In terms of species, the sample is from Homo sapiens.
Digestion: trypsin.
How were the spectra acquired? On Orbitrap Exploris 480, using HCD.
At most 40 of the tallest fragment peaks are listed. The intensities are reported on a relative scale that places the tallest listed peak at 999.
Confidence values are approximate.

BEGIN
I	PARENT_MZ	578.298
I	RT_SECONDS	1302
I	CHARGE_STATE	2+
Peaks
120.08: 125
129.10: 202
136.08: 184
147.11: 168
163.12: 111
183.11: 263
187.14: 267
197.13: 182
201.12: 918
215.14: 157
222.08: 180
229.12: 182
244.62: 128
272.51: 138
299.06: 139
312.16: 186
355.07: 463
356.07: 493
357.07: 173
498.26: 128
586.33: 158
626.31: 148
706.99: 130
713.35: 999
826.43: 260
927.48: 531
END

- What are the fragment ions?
  - 147.11: y1
- 498.26: y4
- 626.31: y5
- 713.35: y6
- 826.43: y7
- 927.48: y8
- 229.12: b2
- 129.10: y1-H2O
- 312.16: b3-H2O
- 201.12: a2
- 187.14: int. TI-CO
- 197.13: int. TI-H2O
- 215.14: int. TI
- 136.08: Imm-Y

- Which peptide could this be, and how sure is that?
  EVTISQSTYK (prob. 99%)